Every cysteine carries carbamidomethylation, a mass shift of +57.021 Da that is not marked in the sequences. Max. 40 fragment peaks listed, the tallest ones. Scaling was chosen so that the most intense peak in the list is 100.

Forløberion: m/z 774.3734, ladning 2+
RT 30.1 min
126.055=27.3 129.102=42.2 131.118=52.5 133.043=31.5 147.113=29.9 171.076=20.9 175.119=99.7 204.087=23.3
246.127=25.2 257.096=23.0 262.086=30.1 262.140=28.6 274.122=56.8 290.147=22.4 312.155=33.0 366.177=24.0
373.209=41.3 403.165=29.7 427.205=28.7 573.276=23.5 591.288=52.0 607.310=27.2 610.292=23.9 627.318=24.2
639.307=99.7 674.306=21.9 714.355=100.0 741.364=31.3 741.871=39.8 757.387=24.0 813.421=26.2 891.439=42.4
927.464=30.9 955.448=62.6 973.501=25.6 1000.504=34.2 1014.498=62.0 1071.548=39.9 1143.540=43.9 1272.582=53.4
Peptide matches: {"ESLM(+15.99)AGTAAQQAPEK": "fairly high"}
Modifications: oxidation on M4 | Calculated mass: 1546.7297 Da | Error: +1.6 ppm | Matched intensity: 18% | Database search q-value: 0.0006 | Protein's organism: Giardia intestinalis | Observed mass: 1546.732 Da
Peak annotations:
m/z 147.113: y1 +K
m/z 373.209: y3 +PE
m/z 1000.504: y10
m/z 1071.548: y11 +A
m/z 1272.582: b13
m/z 129.102: y1-18
m/z 312.155: b3-18

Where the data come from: Taxon: Giardia lamblia ATCC 50803. The protease here was trypsin. Acquisition details: instrument Q Exactive Plus, fragmentation HCD.